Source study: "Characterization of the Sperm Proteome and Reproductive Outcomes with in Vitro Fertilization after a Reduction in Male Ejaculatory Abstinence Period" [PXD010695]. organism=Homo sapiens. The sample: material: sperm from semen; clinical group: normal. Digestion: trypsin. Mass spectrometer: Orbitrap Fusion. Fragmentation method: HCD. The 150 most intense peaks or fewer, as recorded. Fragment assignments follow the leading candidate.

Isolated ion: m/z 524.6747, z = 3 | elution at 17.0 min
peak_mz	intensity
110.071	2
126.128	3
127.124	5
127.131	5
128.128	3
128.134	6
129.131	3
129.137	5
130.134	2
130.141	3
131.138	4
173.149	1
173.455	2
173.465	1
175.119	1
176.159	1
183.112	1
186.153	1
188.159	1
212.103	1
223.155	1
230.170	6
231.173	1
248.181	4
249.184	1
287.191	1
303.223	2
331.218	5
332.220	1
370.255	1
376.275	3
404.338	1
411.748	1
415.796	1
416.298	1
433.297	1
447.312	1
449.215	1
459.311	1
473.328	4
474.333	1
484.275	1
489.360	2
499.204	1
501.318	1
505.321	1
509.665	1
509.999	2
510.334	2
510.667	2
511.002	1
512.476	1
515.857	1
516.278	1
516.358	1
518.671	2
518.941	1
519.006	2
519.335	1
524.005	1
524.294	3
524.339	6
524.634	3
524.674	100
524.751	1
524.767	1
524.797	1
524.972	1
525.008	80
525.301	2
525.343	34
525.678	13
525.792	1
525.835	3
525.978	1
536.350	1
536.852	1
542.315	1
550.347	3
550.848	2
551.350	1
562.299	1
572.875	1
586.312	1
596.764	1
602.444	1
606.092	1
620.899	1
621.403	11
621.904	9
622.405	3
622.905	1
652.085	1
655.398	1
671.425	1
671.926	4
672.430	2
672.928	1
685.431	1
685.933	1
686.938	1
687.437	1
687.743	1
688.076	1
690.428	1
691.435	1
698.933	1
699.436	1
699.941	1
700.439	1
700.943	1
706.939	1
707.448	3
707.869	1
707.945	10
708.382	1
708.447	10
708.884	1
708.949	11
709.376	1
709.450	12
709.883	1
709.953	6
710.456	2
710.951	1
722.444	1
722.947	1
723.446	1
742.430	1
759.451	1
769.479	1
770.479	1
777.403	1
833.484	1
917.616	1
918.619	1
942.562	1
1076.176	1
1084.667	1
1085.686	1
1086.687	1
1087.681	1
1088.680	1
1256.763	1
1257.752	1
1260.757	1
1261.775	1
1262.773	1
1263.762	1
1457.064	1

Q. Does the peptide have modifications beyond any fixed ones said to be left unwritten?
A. Yes, modified as follows: a TMT 6/10/11-plex tag on the N-terminus, a TMT 6/10/11-plex tag on K6 and a TMT 6/10/11-plex tag on K8.

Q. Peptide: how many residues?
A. 8 residues long.

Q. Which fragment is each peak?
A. prec+++ = 524.67, y7++ = 621.40, y7++ iso1 = 621.90, reporter = 128.13, whole tag = 230.17, reporter = 127.12, reporter = 127.13, reporter = 129.14, b1+ = 331.22, y2+ = 473.33, reporter = 131.14, reporter = 128.13, reporter = 126.13, reporter = 129.13, y7++ iso2 = 622.41, reporter = 130.14, y1+ = 376.28, b6++ = 550.35, reporter = 130.13, prec-H2O+++ iso1 = 519.01, prec-H2O+++ = 518.67, a1+ = 303.22, b6++ iso1 = 550.85, prec-H2O+++ iso2 = 519.34, y2+ iso1 = 474.33, int PNLSK[+229.1629] = 769.48, y4+ = 917.62, y4++ = 459.31, y7++ iso3 = 622.91, b6++ iso2 = 551.35, y6++ = 572.88, int PNLSK[+229.1629] iso1 = 770.48, b5+ = 742.43, y3++ = 415.80, b1+ iso1 = 332.22, b3+ = 542.32, y3++ iso1 = 416.30, whole tag iso1 = 231.17, y5++ = 515.86, b4+ = 655.40, y4+ iso1 = 918.62, y5++ iso1 = 516.36

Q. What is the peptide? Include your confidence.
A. [+229.1629]-TPNLSK[+229.1629]PK[+229.1629] (confidence 0.99)